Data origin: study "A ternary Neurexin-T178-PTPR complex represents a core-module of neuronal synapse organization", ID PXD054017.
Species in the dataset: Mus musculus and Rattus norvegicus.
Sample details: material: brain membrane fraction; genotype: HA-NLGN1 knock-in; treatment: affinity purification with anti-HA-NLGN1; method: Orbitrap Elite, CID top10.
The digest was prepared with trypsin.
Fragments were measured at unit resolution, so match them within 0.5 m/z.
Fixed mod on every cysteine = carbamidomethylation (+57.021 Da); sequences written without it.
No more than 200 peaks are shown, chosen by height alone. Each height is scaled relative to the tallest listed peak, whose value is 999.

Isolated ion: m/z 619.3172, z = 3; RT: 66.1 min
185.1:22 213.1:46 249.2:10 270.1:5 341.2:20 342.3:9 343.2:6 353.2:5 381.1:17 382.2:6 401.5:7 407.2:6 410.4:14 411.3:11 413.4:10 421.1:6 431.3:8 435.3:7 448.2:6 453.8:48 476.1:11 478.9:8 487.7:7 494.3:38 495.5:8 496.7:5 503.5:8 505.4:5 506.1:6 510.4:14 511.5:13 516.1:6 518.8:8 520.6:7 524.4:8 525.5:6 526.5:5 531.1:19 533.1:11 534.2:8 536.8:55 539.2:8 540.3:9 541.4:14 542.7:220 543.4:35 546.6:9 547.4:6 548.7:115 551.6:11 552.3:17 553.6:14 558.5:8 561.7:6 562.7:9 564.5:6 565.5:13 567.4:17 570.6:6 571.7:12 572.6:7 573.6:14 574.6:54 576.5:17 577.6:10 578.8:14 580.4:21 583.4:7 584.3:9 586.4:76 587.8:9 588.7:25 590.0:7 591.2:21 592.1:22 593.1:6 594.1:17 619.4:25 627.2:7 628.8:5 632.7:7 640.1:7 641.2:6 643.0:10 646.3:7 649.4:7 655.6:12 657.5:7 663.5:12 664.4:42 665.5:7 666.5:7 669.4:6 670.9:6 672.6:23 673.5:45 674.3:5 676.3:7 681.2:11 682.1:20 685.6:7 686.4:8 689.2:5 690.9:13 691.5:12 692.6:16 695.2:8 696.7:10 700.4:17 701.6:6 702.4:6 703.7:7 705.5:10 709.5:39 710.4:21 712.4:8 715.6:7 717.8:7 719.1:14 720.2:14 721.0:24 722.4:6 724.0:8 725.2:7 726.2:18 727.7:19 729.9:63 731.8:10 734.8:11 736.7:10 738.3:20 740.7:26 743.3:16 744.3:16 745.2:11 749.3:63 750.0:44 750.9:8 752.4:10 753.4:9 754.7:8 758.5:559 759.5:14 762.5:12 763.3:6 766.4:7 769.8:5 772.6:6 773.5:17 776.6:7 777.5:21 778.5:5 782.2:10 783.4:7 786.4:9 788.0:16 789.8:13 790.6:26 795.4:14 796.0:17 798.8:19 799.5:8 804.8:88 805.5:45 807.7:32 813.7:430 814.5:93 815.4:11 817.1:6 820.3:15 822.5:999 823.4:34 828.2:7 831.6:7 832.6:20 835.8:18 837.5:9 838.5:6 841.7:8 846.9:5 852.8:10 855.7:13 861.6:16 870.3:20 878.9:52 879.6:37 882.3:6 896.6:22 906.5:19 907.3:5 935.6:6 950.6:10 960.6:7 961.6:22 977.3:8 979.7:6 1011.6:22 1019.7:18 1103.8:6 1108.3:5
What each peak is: y6 at 709.5, y13^2 at 758.5, y14^2 at 822.5, y15^2 at 878.9, b2 at 213.1, b6 at 664.4, b7 at 777.5, b8^2 at 453.8, b12^2 at 682.1, y14-18^2 at 813.7, b6+i at 665.5, y6+i at 710.4, b7+i at 778.5
Rank 1: VLQGLEIELQSQLSM[Oxidation]K with an aluminium ion in place of three protons (+23.958 Da); the site is not settled (prob. 90%)
Organism: Homo sapiens | Precursor neutral mass: 1854.930 Da